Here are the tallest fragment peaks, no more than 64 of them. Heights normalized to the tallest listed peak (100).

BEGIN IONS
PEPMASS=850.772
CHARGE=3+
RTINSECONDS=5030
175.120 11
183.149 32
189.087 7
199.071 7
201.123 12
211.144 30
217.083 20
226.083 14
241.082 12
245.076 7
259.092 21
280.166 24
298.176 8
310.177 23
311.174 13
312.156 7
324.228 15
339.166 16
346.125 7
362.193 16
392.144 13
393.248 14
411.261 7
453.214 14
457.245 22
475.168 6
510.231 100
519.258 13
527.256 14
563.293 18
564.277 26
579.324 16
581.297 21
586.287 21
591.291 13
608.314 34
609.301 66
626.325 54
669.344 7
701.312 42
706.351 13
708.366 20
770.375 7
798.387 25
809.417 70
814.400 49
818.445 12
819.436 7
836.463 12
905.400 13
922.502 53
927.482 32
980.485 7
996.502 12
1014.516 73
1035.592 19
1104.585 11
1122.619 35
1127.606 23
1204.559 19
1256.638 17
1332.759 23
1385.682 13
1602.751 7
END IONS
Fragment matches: no assignments
Putative peptide: none found

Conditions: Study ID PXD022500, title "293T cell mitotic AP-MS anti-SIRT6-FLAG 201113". The sample originates from Homo sapiens. Conditions of this sample: strain: HEK293T; material: cells; treatment: paclitaxel (mitotic arrest); time: mitosis; medium: DMEM with 10% fetal bovine serum; extract: anti-FLAG immunoprecipitation, in-gel digest. Peptides were generated by digestion with trypsin. Fragment spectra were generated by HCD and measured on Q Exactive HF.